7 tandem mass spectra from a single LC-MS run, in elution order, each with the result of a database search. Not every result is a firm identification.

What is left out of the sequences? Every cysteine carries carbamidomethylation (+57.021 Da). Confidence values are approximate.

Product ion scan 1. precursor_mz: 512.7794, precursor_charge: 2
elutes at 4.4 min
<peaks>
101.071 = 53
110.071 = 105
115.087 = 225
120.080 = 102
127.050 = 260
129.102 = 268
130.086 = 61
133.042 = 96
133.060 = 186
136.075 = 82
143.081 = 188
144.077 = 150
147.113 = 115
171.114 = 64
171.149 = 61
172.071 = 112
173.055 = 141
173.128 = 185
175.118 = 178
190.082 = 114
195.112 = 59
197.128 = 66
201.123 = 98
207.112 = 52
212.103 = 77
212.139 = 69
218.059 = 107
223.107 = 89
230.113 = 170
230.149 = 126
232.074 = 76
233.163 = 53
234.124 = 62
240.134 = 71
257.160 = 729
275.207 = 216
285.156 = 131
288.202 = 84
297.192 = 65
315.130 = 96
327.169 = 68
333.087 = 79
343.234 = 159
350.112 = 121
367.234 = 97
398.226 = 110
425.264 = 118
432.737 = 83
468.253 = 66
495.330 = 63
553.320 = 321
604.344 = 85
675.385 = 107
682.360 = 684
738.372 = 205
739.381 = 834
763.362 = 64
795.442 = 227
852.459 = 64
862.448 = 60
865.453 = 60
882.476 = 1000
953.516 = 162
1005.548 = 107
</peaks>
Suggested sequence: AASLEQHLR
Reliability: very high
PTMs: none; Share of listed intensity explained: 38%
Peak assignments: 175.118: y1+, 288.202: y2+, 425.264: y3+, 553.320: y4+, 682.360: y5+, 795.442: y6+, 398.226: y6++, 882.476: y7+, 953.516: y8+, 143.081: b2+, 230.113: b3+, 865.453: y7-NH3+, 432.737: y7-H2O++, 468.253: y8-H2O++, 212.103: b3-H2O+, 115.087: a2+, 101.071: immonium Q, 110.071: immonium H

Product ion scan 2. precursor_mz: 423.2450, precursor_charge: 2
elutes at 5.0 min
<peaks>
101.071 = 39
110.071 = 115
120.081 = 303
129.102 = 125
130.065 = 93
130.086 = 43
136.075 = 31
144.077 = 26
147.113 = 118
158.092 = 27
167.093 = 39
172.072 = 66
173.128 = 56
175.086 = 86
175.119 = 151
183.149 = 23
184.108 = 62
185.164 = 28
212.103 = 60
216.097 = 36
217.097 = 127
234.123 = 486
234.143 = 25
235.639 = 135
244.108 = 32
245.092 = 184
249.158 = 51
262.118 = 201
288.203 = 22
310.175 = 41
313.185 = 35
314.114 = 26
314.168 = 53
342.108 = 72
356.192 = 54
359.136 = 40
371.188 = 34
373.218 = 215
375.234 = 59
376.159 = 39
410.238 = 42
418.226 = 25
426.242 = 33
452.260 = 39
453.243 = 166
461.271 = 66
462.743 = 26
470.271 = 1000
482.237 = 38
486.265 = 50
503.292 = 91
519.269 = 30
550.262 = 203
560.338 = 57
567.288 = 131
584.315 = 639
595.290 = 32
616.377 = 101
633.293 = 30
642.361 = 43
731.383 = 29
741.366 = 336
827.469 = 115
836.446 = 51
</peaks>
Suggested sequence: QTLQSLR
Reliability: low
Close rivals: QTIQSLR, very low
These differ only by I and L, which have the same mass.
Peak assignments (first sequence): 175.119: y1+, 288.203: y2+, 375.234: y3+, 503.292: y4+, 616.377: y5+, 158.092: y1-NH3+, 486.265: y4-NH3+, 212.103: b2-H2O+, 453.243: b4-H2O+, 101.071: a1+
Another precursor seems to contribute: NFNPPTR (2+), giving 262.118: b2+, 373.218: y3+, 376.159: b3+, 470.271: y4+, 584.315: y5+, 731.383: y6+

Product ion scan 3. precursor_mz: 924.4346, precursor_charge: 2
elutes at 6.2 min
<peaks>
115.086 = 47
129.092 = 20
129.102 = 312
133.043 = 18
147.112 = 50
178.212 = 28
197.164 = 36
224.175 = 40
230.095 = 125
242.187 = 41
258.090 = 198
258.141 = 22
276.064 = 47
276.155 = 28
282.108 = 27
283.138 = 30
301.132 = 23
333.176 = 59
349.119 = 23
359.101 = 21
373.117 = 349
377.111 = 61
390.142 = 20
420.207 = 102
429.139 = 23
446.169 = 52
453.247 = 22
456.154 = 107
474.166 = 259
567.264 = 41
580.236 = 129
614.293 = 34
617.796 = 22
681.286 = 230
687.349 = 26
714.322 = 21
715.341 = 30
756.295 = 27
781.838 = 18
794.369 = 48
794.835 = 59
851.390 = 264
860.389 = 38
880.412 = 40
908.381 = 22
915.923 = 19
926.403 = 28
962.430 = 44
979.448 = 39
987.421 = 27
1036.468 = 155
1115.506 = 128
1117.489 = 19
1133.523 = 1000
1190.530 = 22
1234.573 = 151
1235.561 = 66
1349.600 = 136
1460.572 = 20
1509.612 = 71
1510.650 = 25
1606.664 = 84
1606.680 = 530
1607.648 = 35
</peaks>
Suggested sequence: KLPCDTPGQGLTCSGEK
Reliability: very high
PTMs: only the fixed ones; Share of listed intensity explained: 86%
Peak assignments: 147.112: y1+, 276.155: y2+, 333.176: y3+, 420.207: y4+, 580.236: y5+, 681.286: y6+, 794.369: y7+, 851.390: y8+, 979.448: y9+, 1036.468: y10+, 1133.523: y11+, 567.264: y11++, 1234.573: y12+, 617.796: y12++, 1349.600: y13+, 1509.612: y14+, 1606.680: y15+, 860.389: y16++, 242.187: b2+, 614.293: b5+, 715.341: b6+, 129.102: y1-H2O+, 258.141: y2-H2O+, 962.430: y9-NH3+, 1115.506: y11-H2O+, 794.835: y15-H2O++, 224.175: b2-H2O+, 687.349: a6+, 915.923: parent-NH3++, 230.095: int(PC-CO), 258.090: int(PC), 276.064: int(CD), 283.138: int(PGQ), 349.119: int(TCS), 359.101: int(CDT-H2O), 373.117: int(PCD), 377.111: int(CDT), 453.247: int(PGQGL), 474.166: int(PCDT), 133.043: immonium C(cam)

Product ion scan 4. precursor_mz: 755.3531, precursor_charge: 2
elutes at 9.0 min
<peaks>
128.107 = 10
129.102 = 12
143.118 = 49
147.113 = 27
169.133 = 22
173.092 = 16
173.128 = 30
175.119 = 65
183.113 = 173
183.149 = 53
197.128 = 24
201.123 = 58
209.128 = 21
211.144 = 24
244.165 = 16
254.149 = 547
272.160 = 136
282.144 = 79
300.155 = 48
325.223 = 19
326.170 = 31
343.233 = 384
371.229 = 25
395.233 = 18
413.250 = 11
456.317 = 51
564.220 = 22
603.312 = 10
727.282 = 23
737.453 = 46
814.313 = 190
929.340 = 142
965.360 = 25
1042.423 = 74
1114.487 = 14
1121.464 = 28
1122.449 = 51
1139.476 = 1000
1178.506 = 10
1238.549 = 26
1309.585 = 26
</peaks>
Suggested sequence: VTAVPLDSYCNDR
Reliability: very high
PTMs: only the fixed ones; Share of listed intensity explained: 88%
Peak assignments: 175.119: y1+, 564.220: y4+, 727.282: y5+, 814.313: y6+, 929.340: y7+, 1042.423: y8+, 1139.476: y9+, 1238.549: y10+, 1309.585: y11+, 201.123: b2+, 272.160: b3+, 371.229: b4+, 1121.464: y9-H2O+, 1122.449: y9-NH3+, 183.113: b2-H2O+, 254.149: b3-H2O+, 173.128: a2+, 244.165: a3+, 343.233: a4+, 169.133: int(VP-CO), 173.092: int(TA), 183.149: int(PL-CO), 197.128: int(VP), 211.144: int(PL), 326.170: int(PLD)

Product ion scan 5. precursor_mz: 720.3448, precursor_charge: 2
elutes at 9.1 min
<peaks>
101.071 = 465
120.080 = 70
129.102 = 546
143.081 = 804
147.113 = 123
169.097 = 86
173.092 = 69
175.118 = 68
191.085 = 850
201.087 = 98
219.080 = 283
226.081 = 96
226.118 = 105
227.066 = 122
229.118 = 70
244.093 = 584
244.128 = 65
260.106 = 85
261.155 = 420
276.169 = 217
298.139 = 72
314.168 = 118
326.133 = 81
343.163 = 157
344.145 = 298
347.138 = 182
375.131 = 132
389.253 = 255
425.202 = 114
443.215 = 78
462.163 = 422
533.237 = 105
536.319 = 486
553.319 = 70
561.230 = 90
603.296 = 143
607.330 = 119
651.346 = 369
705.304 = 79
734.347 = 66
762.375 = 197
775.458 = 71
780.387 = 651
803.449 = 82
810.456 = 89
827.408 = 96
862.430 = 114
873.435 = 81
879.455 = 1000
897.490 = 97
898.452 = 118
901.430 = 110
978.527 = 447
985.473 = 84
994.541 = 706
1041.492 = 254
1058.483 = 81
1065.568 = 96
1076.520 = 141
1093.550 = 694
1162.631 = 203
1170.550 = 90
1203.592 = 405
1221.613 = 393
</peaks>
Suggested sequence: SMQDVVEDFKNK
Reliability: very high
PTMs: none; Share of listed intensity explained: 71%
Peak assignments: 147.113: y1+, 261.155: y2+, 389.253: y3+, 536.319: y4+, 651.346: y5+, 780.387: y6+, 879.455: y7+, 978.527: y8+, 1093.550: y9+, 1221.613: y10+, 219.080: b2+, 347.138: b3+, 462.163: b4+, 561.230: b5+, 129.102: y1-H2O+, 244.128: y2-NH3+, 762.375: y6-H2O+, 862.430: y7-NH3+, 1076.520: y9-NH3+, 1203.592: y10-H2O+, 191.085: a2+, 533.237: a5+, 229.118: int(VE), 244.093: int(QD), 260.106: int(MQ), 276.169: int(FK), 314.168: int(DVV), 326.133: int(VED-H2O), 343.163: int(QDV), 344.145: int(VED), 375.131: int(MQD), 443.215: int(DVVE), 101.071: immonium Q, 120.080: immonium F

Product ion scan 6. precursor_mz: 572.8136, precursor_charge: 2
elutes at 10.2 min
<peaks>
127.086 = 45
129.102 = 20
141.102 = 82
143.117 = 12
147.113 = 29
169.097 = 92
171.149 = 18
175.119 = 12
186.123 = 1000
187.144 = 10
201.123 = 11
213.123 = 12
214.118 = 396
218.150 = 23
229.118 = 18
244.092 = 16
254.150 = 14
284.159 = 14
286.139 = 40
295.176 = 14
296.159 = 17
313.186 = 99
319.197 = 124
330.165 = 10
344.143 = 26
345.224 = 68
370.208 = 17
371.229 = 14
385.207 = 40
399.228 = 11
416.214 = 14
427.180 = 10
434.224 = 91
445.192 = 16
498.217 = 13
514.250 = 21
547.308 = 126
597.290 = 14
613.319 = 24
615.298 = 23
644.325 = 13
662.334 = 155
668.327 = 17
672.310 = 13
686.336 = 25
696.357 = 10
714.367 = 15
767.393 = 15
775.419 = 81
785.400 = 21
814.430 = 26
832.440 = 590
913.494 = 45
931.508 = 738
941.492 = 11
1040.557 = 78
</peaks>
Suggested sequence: NVVGIDLDTAK
Reliability: very high
PTMs: none; Share of listed intensity explained: 84%
Peak assignments: 147.113: y1+, 218.150: y2+, 319.197: y3+, 434.224: y4+, 547.308: y5+, 662.334: y6+, 775.419: y7+, 832.440: y8+, 931.508: y9+, 214.118: b2+, 313.186: b3+, 370.208: b4+, 129.102: y1-H2O+, 201.123: y2-NH3+, 416.214: y4-H2O+, 644.325: y6-H2O+, 814.430: y8-H2O+, 913.494: y9-H2O+, 295.176: b3-H2O+, 296.159: b3-NH3+, 186.123: a2+, 229.118: int(ID), 286.139: int(GID), 330.165: int(LDT), 344.143: int(DLD), 385.207: int(VGID), 445.192: int(DLDT)

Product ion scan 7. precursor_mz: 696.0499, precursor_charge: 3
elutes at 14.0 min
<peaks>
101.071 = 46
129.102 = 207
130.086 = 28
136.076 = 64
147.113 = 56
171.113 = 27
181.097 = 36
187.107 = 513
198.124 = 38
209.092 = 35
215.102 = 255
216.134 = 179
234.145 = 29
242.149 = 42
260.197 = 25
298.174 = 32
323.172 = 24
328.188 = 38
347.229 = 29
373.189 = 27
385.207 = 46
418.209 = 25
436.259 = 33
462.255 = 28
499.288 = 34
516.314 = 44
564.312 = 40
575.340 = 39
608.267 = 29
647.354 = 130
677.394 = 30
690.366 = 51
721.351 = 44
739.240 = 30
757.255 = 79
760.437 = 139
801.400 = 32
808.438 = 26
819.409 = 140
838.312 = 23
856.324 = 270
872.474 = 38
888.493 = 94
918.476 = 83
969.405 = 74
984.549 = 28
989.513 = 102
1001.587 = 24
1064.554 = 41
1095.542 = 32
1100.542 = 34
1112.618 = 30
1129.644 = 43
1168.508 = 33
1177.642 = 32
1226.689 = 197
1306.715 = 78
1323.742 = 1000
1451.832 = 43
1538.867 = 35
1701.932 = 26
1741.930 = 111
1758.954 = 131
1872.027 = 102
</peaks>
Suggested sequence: DVLGYSKPPGALQLMQQLK
Reliability: very high
PTMs: none; Share of listed intensity explained: 72%
Peak assignments: 147.113: y1+, 260.197: y2+, 516.314: y4+, 647.354: y5+, 760.437: y6+, 888.493: y7+, 1001.587: y8+, 1129.644: y10+, 1226.689: y11+, 1323.742: y12+, 1451.832: y13+, 1538.867: y14+, 1701.932: y15+, 1758.954: y16+, 1872.027: y17+, 215.102: b2+, 328.188: b3+, 385.207: b4+, 129.102: y1-H2O+, 130.086: y1-NH3+, 499.288: y4-NH3+, 984.549: y8-NH3+, 1112.618: y10-NH3+, 1306.715: y12-NH3+, 1741.930: y16-NH3+, 187.107: a2+, 171.113: int(LG), 198.124: int(SK-H2O), 216.134: int(SK), 242.149: int(LQ), 323.172: int(PPGA), 373.189: int(QLM), 564.312: int(PPGALQ), 101.071: immonium Q, 136.076: immonium Y

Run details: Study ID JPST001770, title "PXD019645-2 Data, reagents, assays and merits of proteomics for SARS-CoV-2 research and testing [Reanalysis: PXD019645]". Digest: trypsin. The peptides were measured on Orbitrap Fusion Lumos.